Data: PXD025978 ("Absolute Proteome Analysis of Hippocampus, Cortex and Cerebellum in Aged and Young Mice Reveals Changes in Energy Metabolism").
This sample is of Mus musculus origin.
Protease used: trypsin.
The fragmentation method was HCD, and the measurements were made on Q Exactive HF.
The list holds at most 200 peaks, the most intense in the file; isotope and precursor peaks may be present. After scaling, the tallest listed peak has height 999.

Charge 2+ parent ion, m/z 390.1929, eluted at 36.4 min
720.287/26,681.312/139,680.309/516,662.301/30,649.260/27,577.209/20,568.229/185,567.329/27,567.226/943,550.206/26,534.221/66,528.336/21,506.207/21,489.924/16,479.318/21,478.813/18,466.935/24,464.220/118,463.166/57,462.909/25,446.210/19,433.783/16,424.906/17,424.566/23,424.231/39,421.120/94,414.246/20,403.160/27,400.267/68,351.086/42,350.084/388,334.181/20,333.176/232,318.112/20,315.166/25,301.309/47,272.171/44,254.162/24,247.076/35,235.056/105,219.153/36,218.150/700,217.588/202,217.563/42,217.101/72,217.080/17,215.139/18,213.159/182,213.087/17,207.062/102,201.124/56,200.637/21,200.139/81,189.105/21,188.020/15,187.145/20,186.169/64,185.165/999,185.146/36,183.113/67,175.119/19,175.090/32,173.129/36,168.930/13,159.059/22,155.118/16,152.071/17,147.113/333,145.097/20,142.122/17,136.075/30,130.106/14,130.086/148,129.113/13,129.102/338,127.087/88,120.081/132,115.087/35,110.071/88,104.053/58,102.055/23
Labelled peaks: 104.053 M immonium, 129.102 y1-H2O, 130.086 y1-NH3, 130.106 y1-H2O isotope, 147.113 y1, 185.165 a2, 186.169 a2 isotope, 189.105 internal-LC-CO, 200.139 y2-H2O, 201.124 y2-NH3, 207.062 internal-CM-CO, 213.159 b2, 217.101 internal-LC, 218.150 y2, 219.153 y2 isotope, 235.056 internal-CM, 247.076 internal-MD, 315.166 y3-H2O, 318.112 internal-MDA, 333.176 y3, 334.181 y3 isotope, 350.084 internal-CMD, 351.086 internal-CMD isotope, 421.120 internal-CMDA, 446.210 y4-H2O, 463.166 internal-LCMD, 464.220 y4, 567.226 y5, 568.229 y5 isotope, 662.301 y6-H2O, 680.309 y6, 681.312 y6 isotope
Hits:
- VLCMDAK: 0.99
PTMs: none
Theoretical neutral mass: 778.3717 Da
Precursor error: -0.6 ppm
Bond coverage: 6 of 6
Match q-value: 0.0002
Precursor neutral mass: 778.371 Da
Stretches of unproven order: none